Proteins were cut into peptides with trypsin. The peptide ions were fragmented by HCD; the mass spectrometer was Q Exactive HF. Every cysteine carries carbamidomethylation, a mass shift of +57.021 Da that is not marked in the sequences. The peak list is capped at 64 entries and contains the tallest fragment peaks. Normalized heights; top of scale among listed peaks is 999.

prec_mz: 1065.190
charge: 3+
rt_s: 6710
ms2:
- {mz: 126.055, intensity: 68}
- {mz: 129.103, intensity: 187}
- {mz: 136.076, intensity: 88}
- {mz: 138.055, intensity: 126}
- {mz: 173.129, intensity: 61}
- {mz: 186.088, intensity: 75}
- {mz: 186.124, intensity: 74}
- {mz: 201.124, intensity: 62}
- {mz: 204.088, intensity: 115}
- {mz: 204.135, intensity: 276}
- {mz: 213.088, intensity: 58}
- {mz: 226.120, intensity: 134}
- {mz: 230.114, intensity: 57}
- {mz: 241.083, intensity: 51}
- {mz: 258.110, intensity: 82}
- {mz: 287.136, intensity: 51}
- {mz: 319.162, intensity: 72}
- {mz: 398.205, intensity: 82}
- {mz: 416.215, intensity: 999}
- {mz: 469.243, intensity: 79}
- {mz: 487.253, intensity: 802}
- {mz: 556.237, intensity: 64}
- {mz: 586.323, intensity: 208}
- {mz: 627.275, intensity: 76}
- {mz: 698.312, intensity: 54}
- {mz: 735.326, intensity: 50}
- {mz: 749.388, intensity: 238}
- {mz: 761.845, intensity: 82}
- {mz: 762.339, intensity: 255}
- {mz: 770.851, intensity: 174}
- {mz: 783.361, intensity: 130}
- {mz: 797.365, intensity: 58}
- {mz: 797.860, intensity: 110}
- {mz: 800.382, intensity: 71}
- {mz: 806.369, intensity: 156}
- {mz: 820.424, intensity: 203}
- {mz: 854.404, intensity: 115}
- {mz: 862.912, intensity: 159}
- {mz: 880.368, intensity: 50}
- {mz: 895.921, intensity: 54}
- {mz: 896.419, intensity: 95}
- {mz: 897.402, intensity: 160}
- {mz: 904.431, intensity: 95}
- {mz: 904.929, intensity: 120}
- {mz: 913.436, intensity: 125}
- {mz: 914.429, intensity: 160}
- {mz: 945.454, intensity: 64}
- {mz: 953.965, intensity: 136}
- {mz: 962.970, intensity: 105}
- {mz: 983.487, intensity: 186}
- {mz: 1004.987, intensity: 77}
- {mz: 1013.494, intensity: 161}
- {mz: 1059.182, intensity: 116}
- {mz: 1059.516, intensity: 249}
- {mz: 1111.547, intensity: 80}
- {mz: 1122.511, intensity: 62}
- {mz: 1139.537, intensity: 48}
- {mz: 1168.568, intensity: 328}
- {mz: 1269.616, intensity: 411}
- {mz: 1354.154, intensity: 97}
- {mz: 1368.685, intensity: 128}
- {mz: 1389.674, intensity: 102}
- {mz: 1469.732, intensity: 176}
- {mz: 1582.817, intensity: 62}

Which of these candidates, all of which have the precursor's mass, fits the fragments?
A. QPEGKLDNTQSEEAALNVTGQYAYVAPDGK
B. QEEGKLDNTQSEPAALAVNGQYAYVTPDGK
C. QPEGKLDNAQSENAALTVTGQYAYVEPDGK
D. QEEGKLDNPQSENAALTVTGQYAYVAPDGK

D. b and y ion matches: 18 for A, 8 for B, 7 for C and 27 for D.

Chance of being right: 99%
Peak labels: y2 (204.135), y3 (319.162), y4 (416.215), y5 (487.253), y6 (586.323), y7 (749.388), y8 (820.424), y9 (983.487), y10 (1111.547), y11 (1168.568), y12 (1269.616), y13 (1368.685), y14 (1469.732), y15 (1582.817), b2 (258.110), b7 (800.382), b8 (914.429), b10 (1139.537), b13++ (735.326), b14++ (770.851), b15++ (806.369), b16++ (862.912), b17++ (913.436), b18++ (962.970), b19++ (1013.494), b25++ (1354.154), b26++ (1389.674), y1-H2O (129.103), y2-H2O (186.124), y4-H2O (398.205), y5-H2O (469.243), b2-NH3 (241.083), b7-NH3 (783.361), b8-H2O (896.419), b8-NH3 (897.402), b10-NH3 (1122.511), b14-H2O++ (761.845), b14-NH3++ (762.339), b15-H2O++ (797.365), b15-NH3++ (797.860), b16-NH3++ (854.404), b17-H2O++ (904.431), b17-NH3++ (904.929), b18-H2O++ (953.965), b19-NH3++ (1004.987), a2 (230.114), parent-H2O+++ (1059.182), parent-NH3+++ (1059.516), TV-CO internal (173.129), NA internal (186.088), TV internal (201.124), PD internal (213.088), PQ internal (226.120), TGQ internal (287.136), PQSEN internal (556.237), PQSENA internal (627.275), Y immonium (136.076)